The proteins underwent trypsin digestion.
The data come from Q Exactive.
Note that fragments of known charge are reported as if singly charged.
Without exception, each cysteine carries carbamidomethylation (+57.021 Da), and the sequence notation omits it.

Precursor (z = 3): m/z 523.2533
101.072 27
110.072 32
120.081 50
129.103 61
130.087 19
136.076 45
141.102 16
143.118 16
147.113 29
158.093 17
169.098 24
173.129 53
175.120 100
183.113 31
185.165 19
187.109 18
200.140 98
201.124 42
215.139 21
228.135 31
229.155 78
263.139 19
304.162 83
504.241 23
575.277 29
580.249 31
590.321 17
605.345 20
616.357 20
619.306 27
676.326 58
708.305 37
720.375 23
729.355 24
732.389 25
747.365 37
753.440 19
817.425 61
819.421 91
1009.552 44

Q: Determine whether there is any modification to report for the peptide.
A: None.

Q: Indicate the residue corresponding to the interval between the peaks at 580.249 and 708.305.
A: Gap 128.056: glutamine (Q), residue mass 128.059.

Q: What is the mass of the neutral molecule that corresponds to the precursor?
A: 1566.738 Da, obtained as 3 × (m/z − 1.00728).

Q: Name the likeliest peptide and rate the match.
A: QDHAQQLATAAEER
P(correct): 99%

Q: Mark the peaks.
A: a1 (101.072), imm. H (110.072), y1-NH3 (158.093), y1 (175.120), y2 (304.162), y4 (504.241), y5 (575.277), b5 (580.249), y6 (676.326), b6 (708.305), y7-H2O (729.355), y7 (747.365)